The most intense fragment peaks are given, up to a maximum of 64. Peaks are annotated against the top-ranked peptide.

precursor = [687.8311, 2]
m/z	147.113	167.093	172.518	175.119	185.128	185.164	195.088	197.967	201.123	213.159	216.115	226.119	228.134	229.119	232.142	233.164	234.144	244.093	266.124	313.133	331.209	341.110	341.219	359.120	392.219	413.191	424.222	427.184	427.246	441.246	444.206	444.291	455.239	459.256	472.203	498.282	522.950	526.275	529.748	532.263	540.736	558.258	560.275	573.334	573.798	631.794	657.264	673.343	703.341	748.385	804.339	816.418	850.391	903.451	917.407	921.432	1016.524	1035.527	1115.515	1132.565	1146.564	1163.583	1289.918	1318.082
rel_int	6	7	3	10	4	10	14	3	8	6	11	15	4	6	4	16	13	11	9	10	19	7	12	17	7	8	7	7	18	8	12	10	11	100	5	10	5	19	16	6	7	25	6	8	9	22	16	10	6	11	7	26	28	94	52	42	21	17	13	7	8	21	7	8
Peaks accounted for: 175.12 [y1], 244.09 [b3], 331.21 [y3], 341.11 [b4-H2O], 359.12 [b4], 444.21 [a5], 444.29 [y4], 472.20 [b5], 573.33 [y5], 816.42 [y7], 903.45 [y8], 1016.52 [y9]
Best match: AGDDLSQDEIGVR (secure, 99%)
Chemical formula: C55H91N17O24
Theoretical neutral mass: 1373.6423 Da
Precursor mass error: +3.9 ppm
Explained intensity: 25%
Bond coverage: 8 of 12
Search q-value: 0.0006
Precursor neutral mass: 1373.648 Da

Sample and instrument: The sample was sourced from Arabidopsis thaliana. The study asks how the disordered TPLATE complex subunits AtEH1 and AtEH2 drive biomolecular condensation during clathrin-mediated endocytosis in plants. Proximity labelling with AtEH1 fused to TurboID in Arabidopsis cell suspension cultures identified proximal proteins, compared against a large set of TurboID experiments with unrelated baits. The sample: strain: PSB-D; material: cell suspension culture. Proteins were proteolysed with trypsin. Recorded on Q Exactive.